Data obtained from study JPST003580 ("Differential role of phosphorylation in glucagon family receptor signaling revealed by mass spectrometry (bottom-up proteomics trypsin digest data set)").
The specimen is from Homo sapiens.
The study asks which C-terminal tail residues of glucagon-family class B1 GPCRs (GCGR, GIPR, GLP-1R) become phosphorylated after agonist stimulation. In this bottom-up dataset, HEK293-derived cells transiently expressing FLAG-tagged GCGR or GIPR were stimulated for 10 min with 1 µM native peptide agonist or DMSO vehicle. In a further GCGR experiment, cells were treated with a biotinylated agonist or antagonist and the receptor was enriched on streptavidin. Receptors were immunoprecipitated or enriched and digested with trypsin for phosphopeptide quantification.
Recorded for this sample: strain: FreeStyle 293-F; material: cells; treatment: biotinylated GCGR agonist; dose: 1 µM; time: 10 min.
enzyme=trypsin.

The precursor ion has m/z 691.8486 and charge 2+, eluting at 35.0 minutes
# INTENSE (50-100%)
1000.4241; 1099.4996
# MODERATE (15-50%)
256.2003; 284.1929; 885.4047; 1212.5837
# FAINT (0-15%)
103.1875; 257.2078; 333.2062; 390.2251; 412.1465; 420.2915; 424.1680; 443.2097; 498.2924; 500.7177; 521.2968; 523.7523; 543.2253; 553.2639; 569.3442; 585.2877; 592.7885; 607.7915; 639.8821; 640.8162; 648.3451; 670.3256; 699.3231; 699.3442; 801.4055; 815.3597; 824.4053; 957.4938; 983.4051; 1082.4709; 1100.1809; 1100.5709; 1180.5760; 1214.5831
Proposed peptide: [+57.0215]-LLVDADNC[+57.0215]LHR [highly likely]
Modified residues: carbamidomethylation on the N-terminus and carbamidomethylation on C8; Chemical formula: C57H95N19O19S; Precursor error: +3.9 ppm; Matched intensity: 63%; Backbone bonds with an ion: 6 of 10; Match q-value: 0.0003; Source protein: Constitutive coactivator of PPAR-gamma-like protein 1 (FAM120A, Q9NZB2); Organism: Homo sapiens; Precursor neutral mass: 1381.683 Da
Assignments: a2+ (256.20) | b2+ (284.19) | y7++ (443.21) | b4+ (498.29) | y8++ (500.72) | y4+ (585.29) | y5+ (699.34) | y7+ (885.40) | y8-NH3+ (983.41) | y8+ (1000.42) | y9-NH3+ (1082.47) | y9+ (1099.50) | y10+ (1212.58)